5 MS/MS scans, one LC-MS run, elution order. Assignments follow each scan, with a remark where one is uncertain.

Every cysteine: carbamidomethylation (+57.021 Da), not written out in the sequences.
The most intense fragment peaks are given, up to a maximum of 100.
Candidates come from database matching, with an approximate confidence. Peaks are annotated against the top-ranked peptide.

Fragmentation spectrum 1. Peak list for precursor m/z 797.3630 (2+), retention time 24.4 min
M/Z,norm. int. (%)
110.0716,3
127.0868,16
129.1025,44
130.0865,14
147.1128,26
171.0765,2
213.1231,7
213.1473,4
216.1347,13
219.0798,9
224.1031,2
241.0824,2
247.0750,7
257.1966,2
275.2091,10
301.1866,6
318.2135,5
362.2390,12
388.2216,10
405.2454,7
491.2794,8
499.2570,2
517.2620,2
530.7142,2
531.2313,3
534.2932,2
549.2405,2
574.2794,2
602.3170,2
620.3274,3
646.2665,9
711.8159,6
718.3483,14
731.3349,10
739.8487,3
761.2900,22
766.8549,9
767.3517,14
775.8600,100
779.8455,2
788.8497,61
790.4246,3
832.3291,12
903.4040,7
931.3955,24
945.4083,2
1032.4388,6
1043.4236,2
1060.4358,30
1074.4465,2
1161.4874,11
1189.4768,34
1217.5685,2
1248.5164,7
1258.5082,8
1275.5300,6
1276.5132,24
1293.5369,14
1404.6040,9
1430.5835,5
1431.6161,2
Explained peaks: 147.11 -> y1 +K | 318.21 -> y2 +K(+43.01) | 405.25 -> y3 +S | 534.29 -> y4 +E | 739.85 -> y13^2 | 247.08 -> b2 +DM | 531.23 -> b5 +AGR | 646.27 -> b6 +D | 761.29 -> b7 +D | 832.33 -> b8 +A | 931.40 -> b9 +V | 1060.44 -> b10 +E | 1189.48 -> b11 +E | 1276.51 -> b12 +S | 129.10 -> y1-H2O | 130.09 -> y1-NH3 | 301.19 -> y2-NH3 | 388.22 -> y3-NH3 | 517.26 -> y4-NH3 | 731.33 -> y13-NH3^2 | 1258.51 -> b12-H2O | 1430.58 -> b13-NH3 | 219.08 -> a2 | 903.40 -> a9 | 1032.44 -> a10 | 1161.49 -> a11 | 1248.52 -> a12 | 788.85 -> prec-NH3^2
Peptide candidates:
1. DMAGRDDAVEESK(+43.01)K | 90%
Molecular formula: C62H104N20O27S
Calculated monoisotopic mass: 1592.7100 Da
Bonds covered: 11 of 13
Protein match: Myosin motor domain-containing protein (DPMN_026642, A0A9D4RDQ0)

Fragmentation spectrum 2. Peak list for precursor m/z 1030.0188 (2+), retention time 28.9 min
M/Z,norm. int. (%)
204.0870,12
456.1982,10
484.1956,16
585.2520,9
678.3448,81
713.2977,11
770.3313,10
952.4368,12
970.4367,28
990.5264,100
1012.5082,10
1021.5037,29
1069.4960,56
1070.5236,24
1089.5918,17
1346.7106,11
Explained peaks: 678.34 -> y6 | 990.53 -> y9 +PSK | 1089.59 -> y10 +V | 1346.71 -> y13 +GTV | 484.20 -> b4 | 585.25 -> b5 +T | 713.30 -> b6 +Q | 770.33 -> b7 +G | 970.44 -> b9 +TV | 1069.50 -> b10 +V | 952.44 -> b9-H2O | 456.20 -> a4 | 1021.50 -> prec-NH3^2
Peptide candidates:
1. (+43.01)-MATHTQGTVVPSKPFSAEK | 40%

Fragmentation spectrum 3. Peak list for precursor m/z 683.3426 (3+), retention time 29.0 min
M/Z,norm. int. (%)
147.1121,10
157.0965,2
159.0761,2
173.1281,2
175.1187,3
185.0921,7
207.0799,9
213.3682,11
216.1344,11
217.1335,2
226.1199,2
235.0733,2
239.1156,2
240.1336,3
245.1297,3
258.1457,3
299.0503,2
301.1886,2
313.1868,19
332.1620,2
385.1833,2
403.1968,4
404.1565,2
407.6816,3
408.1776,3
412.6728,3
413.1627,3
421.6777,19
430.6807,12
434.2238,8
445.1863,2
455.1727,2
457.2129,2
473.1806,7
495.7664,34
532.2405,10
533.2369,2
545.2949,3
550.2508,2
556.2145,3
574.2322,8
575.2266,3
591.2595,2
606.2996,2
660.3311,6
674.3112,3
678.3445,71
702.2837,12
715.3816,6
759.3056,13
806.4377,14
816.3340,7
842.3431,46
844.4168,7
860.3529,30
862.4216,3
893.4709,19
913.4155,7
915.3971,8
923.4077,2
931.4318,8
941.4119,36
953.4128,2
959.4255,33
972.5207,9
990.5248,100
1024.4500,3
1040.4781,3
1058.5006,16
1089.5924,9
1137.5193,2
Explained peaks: 147.11 -> y1 +K | 434.22 -> y4 +SAE | 678.34 -> y6 +PF | 806.44 -> y7 +K | 893.47 -> y8 +S | 990.52 -> y9 +P | 495.77 -> y9^2 | 1089.59 -> y10 +V | 545.29 -> y10^2 | 235.07 -> b2 +M(+31.99)A | 473.18 -> b4 +TH | 574.23 -> b5 +T | 702.28 -> b6 +Q | 759.31 -> b7 +G | 860.35 -> b8 +T | 430.68 -> b8^2 | 959.43 -> b9 +V | 1058.50 -> b10 +V | 258.15 -> y2-H2O | 660.33 -> y6-H2O | 972.52 -> y9-H2O | 455.17 -> b4-H2O | 556.21 -> b5-H2O | 842.34 -> b8-H2O | 421.68 -> b8-H2O^2 | 941.41 -> b9-H2O | 1040.48 -> b10-H2O | 1137.52 -> b11-H2O | 207.08 -> a2 | 445.19 -> a4 | 931.43 -> a9 | 157.10 -> int(PS-CO) | 159.08 -> int(GT) | 185.09 -> int(PS) | 216.13 -> int(SK) | 217.13 -> int(PF-CO) | 239.12 -> int(TH) | 245.13 -> int(PF) | 313.19 -> int(PSK) | 332.16 -> int(PFS) | 403.20 -> int(PFSA) | 532.24 -> int(PFSAE)
Peptide candidates:
1. M(+31.99)ATHTQGTVVPSKPFSAEK | 85%
Molecular formula: C88H142N24O30S
Calculated monoisotopic mass: 2047.0044 Da
Bonds covered: 13 of 18

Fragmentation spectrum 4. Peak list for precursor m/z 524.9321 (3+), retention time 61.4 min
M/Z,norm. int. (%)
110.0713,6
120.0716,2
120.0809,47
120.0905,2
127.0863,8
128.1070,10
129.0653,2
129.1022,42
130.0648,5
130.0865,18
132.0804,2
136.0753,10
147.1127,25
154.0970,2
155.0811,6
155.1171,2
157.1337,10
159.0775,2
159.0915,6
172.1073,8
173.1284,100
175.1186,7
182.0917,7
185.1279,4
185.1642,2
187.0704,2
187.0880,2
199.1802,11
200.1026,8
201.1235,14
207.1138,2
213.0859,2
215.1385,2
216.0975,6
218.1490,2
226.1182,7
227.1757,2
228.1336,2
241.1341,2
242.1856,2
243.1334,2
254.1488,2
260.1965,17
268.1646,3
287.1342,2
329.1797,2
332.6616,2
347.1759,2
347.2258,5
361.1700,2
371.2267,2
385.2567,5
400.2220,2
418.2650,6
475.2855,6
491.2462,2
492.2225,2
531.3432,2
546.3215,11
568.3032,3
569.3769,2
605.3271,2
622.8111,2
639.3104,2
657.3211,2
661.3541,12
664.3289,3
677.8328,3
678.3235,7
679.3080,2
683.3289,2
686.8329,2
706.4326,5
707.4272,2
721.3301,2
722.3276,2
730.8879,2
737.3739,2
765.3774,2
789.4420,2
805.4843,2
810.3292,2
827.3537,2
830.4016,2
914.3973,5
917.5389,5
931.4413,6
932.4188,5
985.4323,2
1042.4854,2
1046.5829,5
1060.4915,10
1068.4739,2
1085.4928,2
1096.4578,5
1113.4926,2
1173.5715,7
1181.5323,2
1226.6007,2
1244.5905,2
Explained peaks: 147.11 -> y1 +K | 260.20 -> y2 +L | 475.29 -> y4 +SQ | 546.32 -> y5 +A | 661.35 -> y6 +D | 1060.49 -> y9 +E(+21.98)TF | 1173.57 -> y10 +I | 1244.59 -> y11 +A | 622.81 -> y11^2 | 686.83 -> y12^2 +Q | 201.12 -> b2 +TV | 329.18 -> b3 +Q | 400.22 -> b4 +A | 664.33 -> b6 +IE(+21.98) | 765.38 -> b7 +T | 129.10 -> y1-H2O | 130.09 -> y1-NH3 | 242.19 -> y2-H2O | 371.23 -> y3-NH3 | 1042.49 -> y9-H2O | 1226.60 -> y11-H2O | 677.83 -> y12-H2O^2 | 678.32 -> y12-NH3^2 | 173.13 -> a2 | 157.13 -> int(AI-CO) | 159.08 -> int(AS) | 172.11 -> int(QA-CO) | 185.13 -> int(AI) | 187.07 -> int(DA) | 200.10 -> int(QA) | 216.10 -> int(SQ) | 228.13 -> int(VQ) | 287.13 -> int(ASQ) | 120.08 -> F immonium
Peptide candidates:
1. TVQAIETFDASQLK with a sodium ion in place of a proton (+21.982 Da); the site is not settled | 90%
Protein match: Thymosin beta (DPMN_113171, A0A9D4KH13)

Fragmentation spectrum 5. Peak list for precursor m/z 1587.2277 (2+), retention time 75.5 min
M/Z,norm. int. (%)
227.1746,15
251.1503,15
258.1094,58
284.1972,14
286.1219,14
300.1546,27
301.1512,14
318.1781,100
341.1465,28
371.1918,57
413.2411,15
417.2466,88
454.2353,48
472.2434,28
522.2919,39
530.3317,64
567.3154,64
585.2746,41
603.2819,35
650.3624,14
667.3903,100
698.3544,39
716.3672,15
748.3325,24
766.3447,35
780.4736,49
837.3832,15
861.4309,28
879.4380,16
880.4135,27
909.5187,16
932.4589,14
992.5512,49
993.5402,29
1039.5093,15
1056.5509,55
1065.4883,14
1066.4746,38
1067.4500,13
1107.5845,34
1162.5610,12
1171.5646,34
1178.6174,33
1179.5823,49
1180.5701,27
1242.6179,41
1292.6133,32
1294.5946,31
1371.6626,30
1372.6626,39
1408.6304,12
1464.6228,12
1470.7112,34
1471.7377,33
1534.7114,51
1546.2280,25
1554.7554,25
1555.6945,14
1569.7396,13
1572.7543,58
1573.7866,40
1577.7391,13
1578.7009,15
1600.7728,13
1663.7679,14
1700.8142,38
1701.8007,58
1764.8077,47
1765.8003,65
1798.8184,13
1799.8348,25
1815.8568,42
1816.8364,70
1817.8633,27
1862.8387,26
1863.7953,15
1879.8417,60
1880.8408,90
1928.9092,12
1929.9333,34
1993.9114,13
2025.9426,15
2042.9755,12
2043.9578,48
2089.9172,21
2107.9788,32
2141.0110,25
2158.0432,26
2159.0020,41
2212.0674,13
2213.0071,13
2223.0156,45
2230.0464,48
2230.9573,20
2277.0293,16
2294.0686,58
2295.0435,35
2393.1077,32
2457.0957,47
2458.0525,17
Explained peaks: 318.18 -> y3 +NGK | 417.25 -> y4 +V | 530.33 -> y5 +L | 667.39 -> y6 +H | 780.47 -> y7 +L | 909.52 -> y8 +E | 1056.55 -> y9 +M(+15.99) | 1242.62 -> y11 +AD | 1371.66 -> y12 +E | 1534.71 -> y13 +Y | 1663.77 -> y14 +E | 1764.81 -> y15 +T | 1879.84 -> y16 +D | 2457.10 -> y21 | 227.17 -> b2 +IL | 284.20 -> b3 +G | 413.24 -> b4 +E | 716.37 -> b7 +ATM | 879.44 -> b8 +Y | 1065.49 -> b10 +AD | 1408.63 -> b13 +N(+0.98)ID | 301.15 -> y3-NH3 | 650.36 -> y6-NH3 | 992.55 -> y9-CH4SO | 1107.58 -> y10-CH4SO | 1178.62 -> y11-CH4SO | 1700.81 -> y15-CH4SO | 2043.96 -> y18-CH4SO | 1464.62 -> y26-H2O^2 | 567.32 -> b6-H2O | 698.35 -> b7-H2O | 932.46 -> b9-H2O | 258.11 -> int(GEA) | 300.15 -> int(LGE) | 371.19 -> int(LGEA) | 1372.66 -> y12 13C | 1765.80 -> y15 13C | 1880.84 -> y16 13C
Peptide candidates:
1. ILGEATMYADN(+0.98)IDTEYEADM(+15.99)ELHLVNGK with an M+1 precursor | 80%
2. ILGEATMYADNIDTEYEADM(+15.99)ELHLVNGK with an M+2 precursor | 10%
The 1 Da shift has two readings: isotope or deamidation.

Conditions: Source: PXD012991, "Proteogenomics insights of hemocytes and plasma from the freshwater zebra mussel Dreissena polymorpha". Derived from Dreissena polymorpha. Digest: trypsin. These spectra were measured on Q Exactive.